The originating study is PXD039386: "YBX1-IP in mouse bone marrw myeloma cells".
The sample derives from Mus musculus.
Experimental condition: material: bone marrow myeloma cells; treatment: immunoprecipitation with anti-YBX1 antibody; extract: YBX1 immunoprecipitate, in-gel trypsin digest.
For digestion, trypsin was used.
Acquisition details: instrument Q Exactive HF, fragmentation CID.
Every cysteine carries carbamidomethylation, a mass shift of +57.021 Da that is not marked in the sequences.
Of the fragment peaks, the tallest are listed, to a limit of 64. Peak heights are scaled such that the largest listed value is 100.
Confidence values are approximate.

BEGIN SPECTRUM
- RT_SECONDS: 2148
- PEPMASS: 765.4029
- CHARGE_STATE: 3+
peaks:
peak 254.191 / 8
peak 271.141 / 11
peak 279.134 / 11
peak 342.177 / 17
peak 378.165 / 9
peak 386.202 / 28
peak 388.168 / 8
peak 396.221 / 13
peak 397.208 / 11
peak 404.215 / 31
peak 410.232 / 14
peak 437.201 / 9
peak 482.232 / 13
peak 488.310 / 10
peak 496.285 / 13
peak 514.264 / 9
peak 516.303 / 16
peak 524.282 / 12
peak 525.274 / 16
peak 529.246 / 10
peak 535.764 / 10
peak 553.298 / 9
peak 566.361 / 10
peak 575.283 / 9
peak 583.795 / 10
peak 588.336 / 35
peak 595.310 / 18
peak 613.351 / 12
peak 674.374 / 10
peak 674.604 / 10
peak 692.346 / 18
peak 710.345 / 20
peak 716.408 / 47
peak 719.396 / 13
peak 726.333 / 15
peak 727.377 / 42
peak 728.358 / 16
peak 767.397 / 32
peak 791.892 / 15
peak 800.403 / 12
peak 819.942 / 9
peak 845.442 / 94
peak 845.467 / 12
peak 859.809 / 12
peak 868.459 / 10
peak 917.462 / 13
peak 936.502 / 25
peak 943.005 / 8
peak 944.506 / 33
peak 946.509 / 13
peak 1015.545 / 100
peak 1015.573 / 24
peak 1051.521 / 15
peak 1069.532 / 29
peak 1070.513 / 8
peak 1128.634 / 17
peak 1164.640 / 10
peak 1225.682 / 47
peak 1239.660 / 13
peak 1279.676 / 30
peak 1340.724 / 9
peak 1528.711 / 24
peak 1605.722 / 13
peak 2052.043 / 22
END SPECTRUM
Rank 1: AAQASLNALNDPIAVEQALQEK
Reliability: firm, 99%
PTMs: none; Calculated monoisotopic mass: 2293.1914 Da; Share of listed intensity explained: 57%; Bond coverage: 13 of 21; Precursor neutral mass: 2293.187 Da; Order taken from the database: A1-Q3, S5-N7, L9-N10, A18-L19, Q20-K22
What each peak is: 271.141 b3 | 342.177 b4 | 386.202 y3-H2O | 397.208 internal DPIA | 404.215 y3 | 524.282 b6-H2O | 525.274 b6-NH3 | 588.336 y5 | 613.351 y11^2+ | 710.345 b8-NH3 | 716.408 y6 | 727.377 b8 | 819.942 y15^2+ | 845.442 y7 | 868.459 y16-NH3^2+ | 936.502 b10-H2O | 944.506 y8 | 1015.545 y9 | 1051.521 b11-H2O | 1069.532 b11 | 1128.634 y10 | 1225.682 y11 | 1279.676 b13 | 1340.724 y12